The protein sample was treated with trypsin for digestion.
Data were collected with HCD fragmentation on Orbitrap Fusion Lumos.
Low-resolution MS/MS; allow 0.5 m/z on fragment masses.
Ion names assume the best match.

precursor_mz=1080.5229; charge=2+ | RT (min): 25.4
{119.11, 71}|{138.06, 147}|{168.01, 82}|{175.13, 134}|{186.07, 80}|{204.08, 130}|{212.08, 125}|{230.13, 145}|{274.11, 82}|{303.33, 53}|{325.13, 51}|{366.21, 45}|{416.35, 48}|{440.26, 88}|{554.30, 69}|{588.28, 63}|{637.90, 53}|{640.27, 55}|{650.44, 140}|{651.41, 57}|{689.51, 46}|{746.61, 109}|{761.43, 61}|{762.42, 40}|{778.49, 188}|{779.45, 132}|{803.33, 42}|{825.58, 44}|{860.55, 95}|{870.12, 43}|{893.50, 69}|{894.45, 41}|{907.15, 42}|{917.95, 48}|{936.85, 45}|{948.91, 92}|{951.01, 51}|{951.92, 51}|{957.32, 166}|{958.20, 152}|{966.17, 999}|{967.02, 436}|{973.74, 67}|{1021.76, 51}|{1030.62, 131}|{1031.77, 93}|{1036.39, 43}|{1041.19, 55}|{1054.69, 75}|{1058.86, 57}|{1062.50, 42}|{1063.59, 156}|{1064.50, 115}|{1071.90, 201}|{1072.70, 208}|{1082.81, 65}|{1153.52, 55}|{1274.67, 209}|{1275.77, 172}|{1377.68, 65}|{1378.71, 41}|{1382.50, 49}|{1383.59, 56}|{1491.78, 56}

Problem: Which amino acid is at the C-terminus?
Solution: Arginine (R)

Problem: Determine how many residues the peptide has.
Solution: It contains 18 residues.

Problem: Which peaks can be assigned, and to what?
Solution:
175.13  y1
303.33  y2
416.35  y3
650.44  y5
778.49  y6
893.50  y7
1030.62  y8
1274.67  y10
637.90  y10(2+)
1377.68  y11
689.51  y11(2+)
1491.78  y12
746.61  y12(2+)
860.55  y14(2+)
966.17  y16(2+)
230.13  b2
554.30  b5
1382.50  b12
761.43  y6-NH3
212.08  b2-H2O
894.45  y7 iso1
1031.77  y8 iso1
1275.77  y10 iso1
1378.71  y11 iso1

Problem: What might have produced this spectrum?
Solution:
* TQPNLDNCPFHDQPHLKR, 0.99

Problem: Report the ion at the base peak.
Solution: Ion y16(2+) is the peak at m/z 966.17: the last 16 residues (PNLDNCPFHDQPHLKR), charge 2+.